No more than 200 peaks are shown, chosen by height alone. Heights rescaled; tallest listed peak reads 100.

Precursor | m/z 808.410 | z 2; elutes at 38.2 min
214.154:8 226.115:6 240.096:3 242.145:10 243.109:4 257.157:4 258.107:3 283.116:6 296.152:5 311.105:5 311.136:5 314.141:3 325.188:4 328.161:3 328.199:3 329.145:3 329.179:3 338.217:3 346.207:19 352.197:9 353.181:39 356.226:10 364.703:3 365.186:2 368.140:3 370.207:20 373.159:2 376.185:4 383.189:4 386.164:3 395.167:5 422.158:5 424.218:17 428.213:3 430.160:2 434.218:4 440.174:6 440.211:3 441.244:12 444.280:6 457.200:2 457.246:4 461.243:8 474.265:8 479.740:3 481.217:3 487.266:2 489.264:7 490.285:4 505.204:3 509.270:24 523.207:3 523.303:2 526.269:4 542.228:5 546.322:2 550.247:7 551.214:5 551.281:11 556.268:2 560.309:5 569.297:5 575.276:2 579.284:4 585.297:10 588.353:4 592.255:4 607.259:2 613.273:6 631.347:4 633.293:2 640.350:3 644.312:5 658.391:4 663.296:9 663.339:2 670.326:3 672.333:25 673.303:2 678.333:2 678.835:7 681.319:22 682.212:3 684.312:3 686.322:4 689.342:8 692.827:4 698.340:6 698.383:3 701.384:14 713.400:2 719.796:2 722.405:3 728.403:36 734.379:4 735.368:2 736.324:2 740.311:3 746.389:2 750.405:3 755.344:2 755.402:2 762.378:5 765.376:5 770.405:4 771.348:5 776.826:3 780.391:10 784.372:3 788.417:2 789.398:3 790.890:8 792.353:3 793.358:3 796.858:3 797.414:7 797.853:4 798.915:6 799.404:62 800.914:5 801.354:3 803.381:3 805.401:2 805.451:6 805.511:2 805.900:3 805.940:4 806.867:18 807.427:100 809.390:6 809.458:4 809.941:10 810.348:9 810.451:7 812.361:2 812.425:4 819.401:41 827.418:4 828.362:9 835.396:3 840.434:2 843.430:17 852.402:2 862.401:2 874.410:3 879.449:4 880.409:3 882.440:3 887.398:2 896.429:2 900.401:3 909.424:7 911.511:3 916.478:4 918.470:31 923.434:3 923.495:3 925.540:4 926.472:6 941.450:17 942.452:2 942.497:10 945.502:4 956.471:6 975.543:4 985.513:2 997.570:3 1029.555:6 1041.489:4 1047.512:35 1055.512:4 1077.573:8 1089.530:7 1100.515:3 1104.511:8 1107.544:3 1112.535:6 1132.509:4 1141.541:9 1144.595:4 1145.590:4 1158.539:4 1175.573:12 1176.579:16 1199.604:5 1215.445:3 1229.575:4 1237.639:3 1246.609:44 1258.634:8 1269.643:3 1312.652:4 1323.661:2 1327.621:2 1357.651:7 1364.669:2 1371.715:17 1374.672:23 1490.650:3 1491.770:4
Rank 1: QLQAQEVFYYAQK
Assignment confidence: 99%
Matched intensity: 39%
Bond coverage: 9 of 12
Observed mass: 1614.805 Da
What each peak is: a2+ at 214.154; int(QE-H2O) at 240.096; int(QE) at 258.107; int(FY) at 311.136; int(QAQ) at 328.161; y3-H2O+ at 328.199; int(AQE) at 329.145; y3-NH3+ at 329.179; y3+ at 346.207; b3-H2O+ at 352.197; b3-NH3+ at 353.181; b3+ at 370.207; int(EVF) at 376.185; b4-NH3+ at 424.218; int(AQEV) at 428.213; b4+ at 441.244; int(QAQE) at 457.200; y4+ at 509.270; b5+ at 569.297; y9-H2O++ at 579.284; y5+ at 672.333; y11-H2O++ at 678.835; b6-NH3+ at 681.319; b6+ at 698.340; y12-H2O++ at 735.368; b7-NH3+ at 780.391; b7+ at 797.414; precursor-H2O++ at 799.404; y6+ at 819.401; y7+ at 918.470; b8-H2O+ at 926.472; y8+ at 1047.512; b9-H2O+ at 1089.530; b9+ at 1107.544; y9-NH3+ at 1158.539; y9+ at 1175.573; y9+ isotope at 1176.579; y10-NH3+ at 1229.575; y10+ at 1246.609; y11+ at 1374.672

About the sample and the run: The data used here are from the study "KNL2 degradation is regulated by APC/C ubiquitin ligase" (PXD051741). Sample origin: Arabidopsis thaliana. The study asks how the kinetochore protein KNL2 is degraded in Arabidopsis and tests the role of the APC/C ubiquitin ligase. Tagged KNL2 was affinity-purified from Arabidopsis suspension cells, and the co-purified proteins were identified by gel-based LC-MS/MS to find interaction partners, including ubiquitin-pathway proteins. Sample details: extract: IgG bead affinity purification, in-gel tryptic digest. Proteins were cut into peptides with trypsin. Spectra from maXis.